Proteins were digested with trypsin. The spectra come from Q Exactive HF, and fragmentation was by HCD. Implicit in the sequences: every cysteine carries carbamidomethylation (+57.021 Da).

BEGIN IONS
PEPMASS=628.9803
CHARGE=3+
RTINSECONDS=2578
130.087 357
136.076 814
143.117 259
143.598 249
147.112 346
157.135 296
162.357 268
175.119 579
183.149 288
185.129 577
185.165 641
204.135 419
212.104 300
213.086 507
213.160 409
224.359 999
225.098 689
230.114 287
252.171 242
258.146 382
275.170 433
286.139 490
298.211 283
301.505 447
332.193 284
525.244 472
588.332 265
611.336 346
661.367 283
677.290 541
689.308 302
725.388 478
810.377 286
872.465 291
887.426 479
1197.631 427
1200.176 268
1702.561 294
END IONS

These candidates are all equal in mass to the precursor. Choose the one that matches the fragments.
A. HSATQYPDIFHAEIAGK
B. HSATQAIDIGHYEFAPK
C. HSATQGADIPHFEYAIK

(A)
How many b and y ions match? 9 for A, 3 for B and 3 for C.

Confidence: 99%
Peaks accounted for: 136.076 is imm Y; 225.098 is b2; 725.388 is y7; 525.244 is b5; 275.170 is y3; 1197.631 is y11; 204.135 is y2; 258.146 is y3-NH3; 130.087 is y1-NH3; 147.112 is y1; 872.465 is y8; 588.332 is y6